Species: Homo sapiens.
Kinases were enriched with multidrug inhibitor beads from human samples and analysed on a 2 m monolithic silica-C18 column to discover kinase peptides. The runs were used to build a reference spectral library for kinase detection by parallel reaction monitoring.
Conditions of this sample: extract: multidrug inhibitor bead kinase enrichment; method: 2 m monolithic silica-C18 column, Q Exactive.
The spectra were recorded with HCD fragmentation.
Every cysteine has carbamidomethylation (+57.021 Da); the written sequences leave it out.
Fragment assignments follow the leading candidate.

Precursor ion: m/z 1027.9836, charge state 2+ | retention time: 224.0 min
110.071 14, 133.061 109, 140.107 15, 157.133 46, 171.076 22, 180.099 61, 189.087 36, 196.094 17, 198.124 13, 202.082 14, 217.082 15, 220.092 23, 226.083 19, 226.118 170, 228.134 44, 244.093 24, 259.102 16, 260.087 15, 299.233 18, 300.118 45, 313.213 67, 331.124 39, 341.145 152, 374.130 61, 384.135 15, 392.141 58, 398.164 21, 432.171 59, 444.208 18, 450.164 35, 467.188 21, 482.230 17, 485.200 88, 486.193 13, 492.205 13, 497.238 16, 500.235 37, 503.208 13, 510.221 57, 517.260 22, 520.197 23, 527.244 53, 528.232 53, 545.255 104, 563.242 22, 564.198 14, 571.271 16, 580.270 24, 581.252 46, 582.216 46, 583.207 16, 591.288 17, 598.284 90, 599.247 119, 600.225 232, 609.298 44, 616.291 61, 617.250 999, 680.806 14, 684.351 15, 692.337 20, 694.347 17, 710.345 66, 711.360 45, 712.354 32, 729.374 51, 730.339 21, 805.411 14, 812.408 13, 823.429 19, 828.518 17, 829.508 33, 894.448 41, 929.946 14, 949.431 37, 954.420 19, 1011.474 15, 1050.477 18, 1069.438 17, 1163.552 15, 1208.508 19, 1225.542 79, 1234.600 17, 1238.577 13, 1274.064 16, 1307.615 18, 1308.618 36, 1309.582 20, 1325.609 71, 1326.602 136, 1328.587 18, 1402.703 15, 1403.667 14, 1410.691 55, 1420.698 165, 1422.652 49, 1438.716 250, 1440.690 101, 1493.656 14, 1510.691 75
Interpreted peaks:
* 133.061 = y1 +N
* 220.092 = y2 +S
* 392.141 = y4 +DG
* 520.197 = y5 +Q
* 617.250 = y6 +P
* 730.339 = y7 +L
* 954.420 = y9 +HS
* 1069.438 = y10 +D
* 1225.542 = y12 +GV
* 1326.602 = y13 +T
* 1510.691 = y15 +AL
* 812.408 = y16 2+ +L
* 189.087 = b2 +TS
* 432.171 = b4 +EN
* 545.255 = b5 +L
* 616.291 = b6 +A
* 729.374 = b7 +L
* 1238.577 = b12
* 1325.609 = b13 +S
* 1438.716 = b14 +L
* 202.082 = y2-H2O
* 259.102 = y3-H2O
* 260.087 = y3-NH3
* 374.130 = y4-H2O
* 599.247 = y6-H2O
* 600.225 = y6-NH3
* 1208.508 = y12-NH3
* 1309.582 = y13-NH3
* 1422.652 = y14-NH3
* 171.076 = b2-H2O
* 300.118 = b3-H2O
* 527.244 = b5-H2O
* 528.232 = b5-NH3
* 598.284 = b6-H2O
* 711.360 = b7-H2O
* 712.354 = b7-NH3
* 1307.615 = b13-H2O
* 1308.618 = b13-NH3
* 1420.698 = b14-H2O
* 517.260 = a5
* 198.124 = internal PQ-CO
* 217.082 = internal SE
* 226.083 = internal EN-H2O
* 226.118 = internal PQ
* 228.134 = internal NL
* 244.093 = internal EN
* 331.124 = internal SEN
* 341.145 = internal PQD
* 398.164 = internal PQDG
* 444.208 = internal SENL
* 485.200 = internal PQDGS
* 110.071 = immonium H
ID: TSENLALTGVDHSLPQDGSN
Confidence: 99%
Runners-up: -
Chemical formula: C84H135N25O35
Matched intensity: 75%
Bond coverage: 15 of 19
Organism: Homo sapiens
Measured neutral mass: 2053.953 Da
Order not fixed by the main ion series: T1-S2, E3-N4, G9-V10, D17-G18